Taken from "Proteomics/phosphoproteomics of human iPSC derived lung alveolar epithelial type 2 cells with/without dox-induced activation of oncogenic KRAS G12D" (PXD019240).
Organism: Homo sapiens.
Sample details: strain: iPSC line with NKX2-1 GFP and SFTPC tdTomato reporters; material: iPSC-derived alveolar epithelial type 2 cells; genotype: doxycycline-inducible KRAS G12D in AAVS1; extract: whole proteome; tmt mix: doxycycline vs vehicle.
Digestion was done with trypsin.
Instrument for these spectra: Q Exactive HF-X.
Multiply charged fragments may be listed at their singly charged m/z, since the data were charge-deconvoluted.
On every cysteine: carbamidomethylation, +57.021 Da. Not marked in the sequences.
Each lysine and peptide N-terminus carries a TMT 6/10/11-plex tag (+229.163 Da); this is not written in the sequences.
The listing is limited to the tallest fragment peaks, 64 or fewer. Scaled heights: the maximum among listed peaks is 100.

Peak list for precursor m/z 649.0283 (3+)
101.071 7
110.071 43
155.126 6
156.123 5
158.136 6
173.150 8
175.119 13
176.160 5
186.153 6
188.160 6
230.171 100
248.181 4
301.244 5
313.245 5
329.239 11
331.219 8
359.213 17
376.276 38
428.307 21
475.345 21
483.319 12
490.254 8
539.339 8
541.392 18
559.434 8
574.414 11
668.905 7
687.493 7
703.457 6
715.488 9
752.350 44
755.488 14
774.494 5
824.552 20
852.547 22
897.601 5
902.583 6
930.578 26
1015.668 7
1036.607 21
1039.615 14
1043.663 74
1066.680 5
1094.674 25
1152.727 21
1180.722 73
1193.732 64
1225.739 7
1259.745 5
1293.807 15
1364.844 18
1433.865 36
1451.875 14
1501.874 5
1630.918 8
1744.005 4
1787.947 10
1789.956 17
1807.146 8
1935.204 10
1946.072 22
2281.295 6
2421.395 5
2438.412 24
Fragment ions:
ion	m/z
y_1+	376.28
y_2+	539.34
y_6+	1193.73
b_1+	359.21
b_2+	490.25
b_4+	752.35
a_1+	331.22
whole tag	230.17
Best candidate: EMFDPAEKYK
Conf.: near certain
Monoisotopic mass: 1944.0635 Da
Precursor mass error: -0.2 ppm
Share of listed intensity explained: 26%
Cleavages seen: 5 of 9
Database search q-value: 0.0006
Protein match: Caspase-6 (CASP6, P55212)
Protein positions: 29-38
Protein's organism: Homo sapiens
Neutral mass: 1944.063 Da
Residues the ladder does not order: F3-D4, P5-K8